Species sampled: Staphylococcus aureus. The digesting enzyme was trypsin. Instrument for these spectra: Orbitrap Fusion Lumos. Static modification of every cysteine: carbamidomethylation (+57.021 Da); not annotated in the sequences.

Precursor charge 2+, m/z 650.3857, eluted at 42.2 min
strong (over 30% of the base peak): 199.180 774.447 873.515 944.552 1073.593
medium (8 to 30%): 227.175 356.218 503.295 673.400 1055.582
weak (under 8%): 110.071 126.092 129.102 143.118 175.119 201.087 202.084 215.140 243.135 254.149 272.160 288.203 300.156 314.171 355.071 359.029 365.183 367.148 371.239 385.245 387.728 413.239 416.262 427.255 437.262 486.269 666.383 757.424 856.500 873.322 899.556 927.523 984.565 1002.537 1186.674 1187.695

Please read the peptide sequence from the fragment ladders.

The precursor appears at m/z 650.3857 with charge 2+; its neutral mass is 1298.757 Da.

Stepping through the y ions from the C-terminus, beginning from water plus a proton (19.018):
y1 175.119: +156.101 = R
y2 288.203: +113.084 = L/I
y3 416.262: +128.059 = Q
y4 503.295: +87.033 = S
y ion 673.400: +170.105 = perhaps A + V, or G + L/I (order unknown)
y ion 774.447: +101.047 = T
y ion 873.515: +99.068 = V
y ion 944.552: +71.037 = A
y ion 1073.593: +129.041 = E
y ion 1186.674: +113.081 = L/I
Gap from the last y ion to MH+: 113.09 = L/I

b ladder, read from the N-terminal end, beginning with a proton (1.007):
b2 227.175: +226.168 = tentatively L/I + L/I
b3 356.218: +129.043 = E
b4 427.255: +71.037 = A

These steps get as far as LLEAVT[170.105 Da]SQLR, leaving the gaps open. Read L as L or I.

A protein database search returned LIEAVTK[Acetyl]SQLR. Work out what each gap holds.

K[Acetyl] weighs 170.106, for the gap of 170.105.
Its calculated mass is 1298.756 Da, and the precursor gives 1298.757.

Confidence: probable
Fragment assignments:
| m/z | ion |
|---|---|
| 126.092 | imm K(ac)-NH3 |
| 143.118 | imm K(ac) |
| 175.119 | y1+ |
| 199.180 | a2+ |
| 201.087 | int. EA |
| 215.140 | int. IE-CO |
| 227.175 | b2+ |
| 243.135 | int. IE |
| 254.149 | int. TK[Acetyl]-H2O |
| 272.160 | int. TK[Acetyl] |
| 288.203 | y2+ |
| 300.156 | int. EAV |
| 314.171 | int. IEA |
| 356.218 | b3+ |
| 387.728 | y6++ |
| 413.239 | int. IEAV |
| 416.262 | y3+ |
| 427.255 | b4+ |
| 437.262 | y7++ |
| 486.269 | y4-NH3+ |
| 503.295 | y4+ |
| 673.400 | y5+ |
| 757.424 | y6-NH3+ |
| 774.447 | y6+ |
| 873.515 | y7+ |
| 927.523 | y8-NH3+ |
| 944.552 | y8+ |
| 1055.582 | y9-H2O+ |
| 1073.593 | y9+ |
| 1186.674 | y10+ |